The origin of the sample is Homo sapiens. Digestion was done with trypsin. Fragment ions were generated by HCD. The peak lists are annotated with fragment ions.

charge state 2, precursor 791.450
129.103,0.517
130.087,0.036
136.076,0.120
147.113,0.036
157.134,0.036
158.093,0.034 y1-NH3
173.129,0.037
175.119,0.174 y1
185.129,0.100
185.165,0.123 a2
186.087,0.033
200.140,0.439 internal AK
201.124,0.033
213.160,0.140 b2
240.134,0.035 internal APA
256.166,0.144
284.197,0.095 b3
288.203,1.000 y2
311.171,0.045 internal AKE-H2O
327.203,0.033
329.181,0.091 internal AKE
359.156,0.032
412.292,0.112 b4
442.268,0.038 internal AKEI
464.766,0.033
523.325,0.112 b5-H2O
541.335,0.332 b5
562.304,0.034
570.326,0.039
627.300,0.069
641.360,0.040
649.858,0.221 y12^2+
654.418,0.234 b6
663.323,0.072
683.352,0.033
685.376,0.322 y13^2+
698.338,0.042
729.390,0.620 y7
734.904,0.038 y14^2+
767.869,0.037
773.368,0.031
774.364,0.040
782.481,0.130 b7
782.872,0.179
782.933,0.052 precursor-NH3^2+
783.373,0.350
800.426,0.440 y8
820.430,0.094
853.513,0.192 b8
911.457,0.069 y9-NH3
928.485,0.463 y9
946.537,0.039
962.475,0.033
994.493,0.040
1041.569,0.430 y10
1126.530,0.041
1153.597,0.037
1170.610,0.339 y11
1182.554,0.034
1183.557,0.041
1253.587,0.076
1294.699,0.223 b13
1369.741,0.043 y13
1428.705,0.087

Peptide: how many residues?
15 residues.

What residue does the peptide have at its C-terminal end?
R, arginine.

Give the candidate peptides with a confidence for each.
LVAKEIQAPASADIR [secure]

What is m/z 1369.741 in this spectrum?
You are looking at y13 at m/z 1369.741, which corresponds to the last 13 residues (AKEIQAPASADIR), charge 1+.

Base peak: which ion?
m/z 288.203 is due to y2, that is, the last 2 residues (IR), charge 1+.

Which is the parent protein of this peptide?
U3 small nucleolar RNA-interacting protein 2 (RRP9, O43818), residues 126 to 140.

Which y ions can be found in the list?
y1, y2, y7, y8, y9, y10, y11, y12, y13 and y14.